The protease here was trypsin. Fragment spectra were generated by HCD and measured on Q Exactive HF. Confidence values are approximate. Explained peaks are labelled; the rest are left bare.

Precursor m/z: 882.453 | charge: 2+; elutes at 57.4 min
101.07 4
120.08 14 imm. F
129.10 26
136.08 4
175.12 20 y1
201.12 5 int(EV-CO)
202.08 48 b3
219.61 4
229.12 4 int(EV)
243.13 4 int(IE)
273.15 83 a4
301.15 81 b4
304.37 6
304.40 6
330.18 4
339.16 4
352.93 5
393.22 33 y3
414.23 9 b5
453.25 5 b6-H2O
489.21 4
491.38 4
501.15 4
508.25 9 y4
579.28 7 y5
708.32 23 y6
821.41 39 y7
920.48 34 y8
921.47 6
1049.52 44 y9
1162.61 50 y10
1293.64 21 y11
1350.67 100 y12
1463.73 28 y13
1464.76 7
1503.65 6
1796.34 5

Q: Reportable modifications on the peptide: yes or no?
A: Negative.

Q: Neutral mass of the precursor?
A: Taking the proton mass 1.00728 off the m/z and then multiplying by 2 gives 1762.891 Da.

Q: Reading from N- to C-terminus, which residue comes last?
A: Arginine, written R.

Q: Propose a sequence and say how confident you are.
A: SGGVIGMIEVIEADFAR (prob. 0.98)

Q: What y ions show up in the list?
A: y1, y3, y4, y5, y6, y7, y8, y9, y10, y11, y12 and y13.